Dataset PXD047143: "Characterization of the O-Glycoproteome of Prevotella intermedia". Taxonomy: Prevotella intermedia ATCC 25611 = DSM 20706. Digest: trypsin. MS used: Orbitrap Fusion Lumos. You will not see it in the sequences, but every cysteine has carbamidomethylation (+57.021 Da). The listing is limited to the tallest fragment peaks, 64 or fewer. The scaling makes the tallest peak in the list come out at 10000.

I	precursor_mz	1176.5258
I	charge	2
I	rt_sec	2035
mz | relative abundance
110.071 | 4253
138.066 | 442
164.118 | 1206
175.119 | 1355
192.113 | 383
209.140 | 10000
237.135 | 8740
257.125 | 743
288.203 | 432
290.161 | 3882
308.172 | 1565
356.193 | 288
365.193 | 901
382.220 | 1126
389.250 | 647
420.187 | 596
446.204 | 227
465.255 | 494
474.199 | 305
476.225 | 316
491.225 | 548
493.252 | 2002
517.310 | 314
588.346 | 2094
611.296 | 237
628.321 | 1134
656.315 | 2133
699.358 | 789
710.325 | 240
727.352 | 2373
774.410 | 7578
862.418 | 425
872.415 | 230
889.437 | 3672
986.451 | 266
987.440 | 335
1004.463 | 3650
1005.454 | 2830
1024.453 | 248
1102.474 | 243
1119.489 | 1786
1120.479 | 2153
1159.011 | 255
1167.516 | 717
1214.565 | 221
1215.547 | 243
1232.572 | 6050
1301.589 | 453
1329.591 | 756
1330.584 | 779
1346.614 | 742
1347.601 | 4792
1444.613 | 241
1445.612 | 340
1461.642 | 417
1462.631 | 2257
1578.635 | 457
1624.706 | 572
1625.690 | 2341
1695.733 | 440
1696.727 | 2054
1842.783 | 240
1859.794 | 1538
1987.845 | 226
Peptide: HVAGQYAYDN[Deamidated]LDDDGEAQTLR
ID confidence: confident
Other candidates: none in contention
Precursor mass error: +2.9 ppm; Residues whose order the peaks leave open: H1-V2, G15-E16
Fragment assignments: 175.12 (y_1) | 288.20 (y_2) | 389.25 (y_3) | 517.31 (y_4) | 588.35 (y_5) | 774.41 (y_7) | 889.44 (y_8) | 1004.46 (y_9) | 1119.49 (y_10) | 1232.57 (y_11) | 1347.60 (y_12) | 1462.63 (y_13) | 1625.69 (y_14) | 1696.73 (y_15) | 1859.79 (y_16) | 1987.85 (y_17) | 237.14 (b_2) | 308.17 (b_3) | 365.19 (b_4) | 493.25 (b_5) | 656.32 (b_6) | 727.35 (b_7) | 1120.48 (b_10) | 1578.64 (b_14) | 986.45 (y_9-H2O) | 1214.57 (y_11-H2O) | 1329.59 (y_12-H2O) | 1444.61 (y_13-H2O) | 290.16 (b_3-H2O) | 476.23 (b_5-NH3) | 710.33 (b_7-NH3) | 987.44 (b_9-H2O) | 1215.55 (b_11-H2O) | 209.14 (a_2) | 465.26 (a_5) | 628.32 (a_6) | 699.36 (a_7) | 1167.52 (parent-H2O++) | 257.13 (int AGQ) | 356.19 (int VAGQ) | 420.19 (int AGQY) | 110.07 (imm(H)) | 1330.58 (y_12-H2O isotope) | 1445.61 (y_13-H2O isotope)